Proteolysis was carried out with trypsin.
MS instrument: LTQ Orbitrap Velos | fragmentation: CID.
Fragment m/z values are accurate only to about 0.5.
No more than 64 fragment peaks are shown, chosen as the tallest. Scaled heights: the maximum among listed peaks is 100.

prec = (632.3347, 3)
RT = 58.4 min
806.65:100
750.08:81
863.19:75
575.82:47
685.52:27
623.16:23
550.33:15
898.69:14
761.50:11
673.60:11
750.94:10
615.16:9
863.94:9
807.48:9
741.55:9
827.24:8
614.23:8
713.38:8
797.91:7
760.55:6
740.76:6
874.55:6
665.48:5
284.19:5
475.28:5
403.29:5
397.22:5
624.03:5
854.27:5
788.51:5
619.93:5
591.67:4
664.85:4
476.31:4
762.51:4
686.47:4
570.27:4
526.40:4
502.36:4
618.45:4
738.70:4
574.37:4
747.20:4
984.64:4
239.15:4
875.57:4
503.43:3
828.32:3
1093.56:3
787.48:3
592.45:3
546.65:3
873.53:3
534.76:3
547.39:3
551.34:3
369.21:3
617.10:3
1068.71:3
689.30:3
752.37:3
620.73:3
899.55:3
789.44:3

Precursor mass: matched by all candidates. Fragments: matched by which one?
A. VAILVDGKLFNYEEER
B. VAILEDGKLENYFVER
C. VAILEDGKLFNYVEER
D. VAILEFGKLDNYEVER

VAILEDGKLENYFVER (B). Matching the b and y ions to the spectrum gives 8 for A, 17 for B, 8 for C and 11 for D.

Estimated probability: 0.99
Labelled peaks:
  806.65 y13^2+
  750.08 y12^2+
  863.19 y14^2+
  575.82 y14^3+
  685.52 y11^2+
  623.16 b6-H2O
  550.33 y4
  898.69 y15^2+
  673.60 b12^2+
  827.24 y6
  713.38 y5
  284.19 b3
  403.29 y3
  397.22 b4
  624.03 b6-H2O isotope
  828.32 y6 isotope
  551.34 y4 isotope
  1068.71 b10